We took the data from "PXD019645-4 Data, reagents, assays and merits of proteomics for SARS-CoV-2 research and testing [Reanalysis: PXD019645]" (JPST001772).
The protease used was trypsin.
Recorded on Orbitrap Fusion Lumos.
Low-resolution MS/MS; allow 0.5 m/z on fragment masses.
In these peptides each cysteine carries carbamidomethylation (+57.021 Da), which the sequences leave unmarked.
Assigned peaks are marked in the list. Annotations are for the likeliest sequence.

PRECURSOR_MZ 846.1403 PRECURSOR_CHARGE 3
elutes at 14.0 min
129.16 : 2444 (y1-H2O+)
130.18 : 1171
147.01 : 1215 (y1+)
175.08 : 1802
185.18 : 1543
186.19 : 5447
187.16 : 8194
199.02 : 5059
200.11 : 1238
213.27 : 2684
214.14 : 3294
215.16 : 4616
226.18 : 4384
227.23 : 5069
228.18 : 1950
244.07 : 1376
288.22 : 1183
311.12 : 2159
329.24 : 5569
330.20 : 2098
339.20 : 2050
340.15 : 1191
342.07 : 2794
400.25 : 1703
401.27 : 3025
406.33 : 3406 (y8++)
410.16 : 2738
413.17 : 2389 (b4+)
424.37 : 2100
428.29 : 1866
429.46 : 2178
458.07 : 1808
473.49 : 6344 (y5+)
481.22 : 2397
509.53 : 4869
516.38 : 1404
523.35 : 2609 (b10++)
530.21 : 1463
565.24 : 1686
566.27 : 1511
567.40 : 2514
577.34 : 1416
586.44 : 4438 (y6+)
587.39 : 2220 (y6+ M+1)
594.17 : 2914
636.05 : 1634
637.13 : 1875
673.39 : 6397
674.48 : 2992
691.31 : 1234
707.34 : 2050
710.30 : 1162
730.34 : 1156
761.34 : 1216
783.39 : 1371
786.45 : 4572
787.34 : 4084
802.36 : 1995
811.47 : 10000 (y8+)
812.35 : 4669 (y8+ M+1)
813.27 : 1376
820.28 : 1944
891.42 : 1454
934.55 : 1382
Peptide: VKGQVSEM[Oxidation]AVLLIDPEPQIAALAK
Confidence: 0.90
Modifications: oxidation on M8; Molecular formula: C113H194N28O35S; Precursor mass error: +0.3 ppm; Cleavages seen: 6 of 23; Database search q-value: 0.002; Measured neutral mass: 2535.399 Da